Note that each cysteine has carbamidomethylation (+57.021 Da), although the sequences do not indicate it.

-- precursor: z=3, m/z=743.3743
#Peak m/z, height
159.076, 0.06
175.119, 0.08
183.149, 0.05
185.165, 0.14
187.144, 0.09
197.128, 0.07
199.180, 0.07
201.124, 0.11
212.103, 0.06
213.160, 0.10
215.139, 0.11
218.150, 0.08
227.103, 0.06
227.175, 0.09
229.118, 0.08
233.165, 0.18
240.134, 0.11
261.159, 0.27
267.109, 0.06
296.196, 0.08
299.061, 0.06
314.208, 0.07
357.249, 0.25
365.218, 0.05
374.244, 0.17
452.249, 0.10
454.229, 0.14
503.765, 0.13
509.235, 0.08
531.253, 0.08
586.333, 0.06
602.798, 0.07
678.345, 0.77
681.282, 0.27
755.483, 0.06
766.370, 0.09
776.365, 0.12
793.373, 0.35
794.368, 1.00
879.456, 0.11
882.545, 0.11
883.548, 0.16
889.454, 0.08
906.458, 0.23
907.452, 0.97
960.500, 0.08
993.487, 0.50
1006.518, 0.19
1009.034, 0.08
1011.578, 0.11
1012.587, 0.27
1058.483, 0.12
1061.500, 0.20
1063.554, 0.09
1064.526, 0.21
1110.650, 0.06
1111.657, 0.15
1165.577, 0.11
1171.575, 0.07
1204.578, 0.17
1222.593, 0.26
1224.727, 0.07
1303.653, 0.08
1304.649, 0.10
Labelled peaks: GT internal = 159.076, LV-CO internal = 185.165, LL-CO internal = 199.180, y2-NH3 = 201.124, LV internal = 213.160, y2 = 218.150, PE internal = 227.103, LL internal = 227.175, IN[Deamidated] internal = 229.118, b2 = 267.109, y3 = 365.218, y4 = 452.249, b8++ = 454.229, b9++ = 503.765, b4 = 509.235, y12-H2O++ = 602.798, y6 = 678.345, b6 = 681.282, a7 = 766.370, b7-H2O = 776.365, y7 = 793.373, b7 = 794.368, a8 = 879.456, y8 = 906.458, b8 = 907.452, y9 = 993.487, b9 = 1006.518, y10 = 1064.526, y11 = 1165.577, y12-H2O = 1204.578, y12 = 1222.593, y13-H2O = 1303.653, b13-H2O = 1304.649
Assignment: HEEIN[Deamidated]GLLVGTASLDPESFAK
Chance of being right: 0.95
PTMs: deamidation on N5 | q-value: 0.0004 | Protein's organism: Aquifex aeolicus | Residues whose order the peaks leave open: H1-E2, E3-I4, N5-G6, P16-E17, A20-K21

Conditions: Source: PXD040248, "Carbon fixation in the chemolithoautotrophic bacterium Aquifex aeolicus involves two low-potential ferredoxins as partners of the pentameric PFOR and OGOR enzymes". Sample origin: Aquifex aeolicus. The sample: strain: VF5; material: cells; medium: SME mineral medium with thiosulfate under H2/CO2; time: late exponential phase; extract: total protein extract (5% SDS), S-Trap digestion. Digestion protease: trypsin. The instrument was Q Exactive, and the fragmentation method was HCD.